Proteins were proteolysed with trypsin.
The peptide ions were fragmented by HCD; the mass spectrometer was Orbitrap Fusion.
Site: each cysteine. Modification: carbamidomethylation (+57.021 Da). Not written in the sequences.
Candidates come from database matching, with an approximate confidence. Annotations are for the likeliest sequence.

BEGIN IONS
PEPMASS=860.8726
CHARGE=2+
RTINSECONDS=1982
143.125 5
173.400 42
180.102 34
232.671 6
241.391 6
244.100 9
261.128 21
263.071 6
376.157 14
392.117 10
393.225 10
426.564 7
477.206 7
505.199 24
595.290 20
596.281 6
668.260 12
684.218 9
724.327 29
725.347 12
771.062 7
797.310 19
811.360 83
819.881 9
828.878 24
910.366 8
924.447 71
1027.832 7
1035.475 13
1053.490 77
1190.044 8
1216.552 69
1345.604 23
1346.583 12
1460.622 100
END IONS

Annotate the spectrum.
393.225,y3
595.290,y5
724.327,y6
811.360,y7
924.447,y8
1053.490,y9
1216.552,y10
1345.604,y11
1460.622,y12
261.128,b2
376.157,b3
505.199,b4
668.260,b5
797.310,b6
1035.475,y9-H2O
477.206,a4
828.878,p-CH4SO²⁺
263.071,internal M(+15.99)D
392.117,internal M(+15.99)DE

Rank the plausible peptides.
LM(+15.99)DEYQ(+0.98)LSESDAFR
Estimated confidence: confident, 99%
Also possible: none

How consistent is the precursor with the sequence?
Error +0.5 ppm vs. calculated m/z 860.8722.

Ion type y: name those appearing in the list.
y3, y5, y6, y7, y8, y9, y10, y11 and y12.

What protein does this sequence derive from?
Putative transcriptional regulatory protein pdtaR (pdtaR, A0A0D8FS13), residues 158 to 171.